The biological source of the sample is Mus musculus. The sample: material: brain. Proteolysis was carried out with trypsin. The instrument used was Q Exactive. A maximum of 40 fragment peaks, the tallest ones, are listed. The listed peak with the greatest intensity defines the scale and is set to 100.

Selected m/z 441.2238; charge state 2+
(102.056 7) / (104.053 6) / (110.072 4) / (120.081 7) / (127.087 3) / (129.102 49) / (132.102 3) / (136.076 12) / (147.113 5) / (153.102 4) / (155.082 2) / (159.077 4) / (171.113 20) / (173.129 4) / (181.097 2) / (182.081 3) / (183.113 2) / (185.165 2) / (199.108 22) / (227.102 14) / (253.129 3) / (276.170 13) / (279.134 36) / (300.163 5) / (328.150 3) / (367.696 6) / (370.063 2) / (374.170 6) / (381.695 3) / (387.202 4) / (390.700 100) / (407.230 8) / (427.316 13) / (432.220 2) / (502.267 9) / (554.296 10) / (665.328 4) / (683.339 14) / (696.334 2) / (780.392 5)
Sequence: TPEFKPY, 99%
Modifications: none; Molecular formula: C43H60N8O12; Calculated monoisotopic mass: 880.4331 Da; Precursor mass error: -0.0 ppm; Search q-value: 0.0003; From protein: MAGUK p55 subfamily member 3 (Mpp3, O88910); Location: 493-499; Observed mass: 880.433 Da; Residues whose order the peaks leave open: none
Peaks accounted for: 102.056 [imm. E], 120.081 [imm. F], 136.076 [imm. Y], 171.113 [a2+], 181.097 [b2-H2O+], 182.081 [y1+], 199.108 [b2+], 227.102 [int PE], 276.170 [int FK], 279.134 [y2+], 328.150 [b3+], 374.170 [int PEF], 381.695 [y6-H2O++], 390.700 [y6++], 407.230 [y3+], 432.220 [p-H2O++], 502.267 [int PEFK], 554.296 [y4+], 665.328 [y5-H2O+], 683.339 [y5+], 780.392 [y6+]